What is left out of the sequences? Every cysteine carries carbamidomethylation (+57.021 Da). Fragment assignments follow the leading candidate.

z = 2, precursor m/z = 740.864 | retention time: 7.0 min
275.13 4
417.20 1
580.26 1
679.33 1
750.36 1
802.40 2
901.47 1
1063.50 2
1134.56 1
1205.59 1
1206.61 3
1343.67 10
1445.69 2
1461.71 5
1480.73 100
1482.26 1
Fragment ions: y9+ 802.40; y10+ +V 901.47; y13+ +AAY 1206.61; y14+ +H 1343.67; b2+ +HH 275.13; b4+ +AA 417.20; b5+ +Y 580.26; b6+ +V 679.33; b7+ +A 750.36; b11+ 1063.50; precursor+ 1480.73
Peptide: HHAAYVAGANAAAEK - very high, 99%
Mods: none
Matched intensity: 92%
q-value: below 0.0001
Species: Akkermansia muciniphila
Observed mass: 1479.713 Da
Residues the ladder does not order: G8-A11, A12-K15

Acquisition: The sample is from Akkermansia muciniphila ATCC BAA-835. Recorded for this sample: strain: ATCC BAA-835; treatment: monoculture; medium: BHI base medium; material: cell pellet; time: 24 h. Peptides were generated by digestion with trypsin. Instrument used: timsTOF Pro.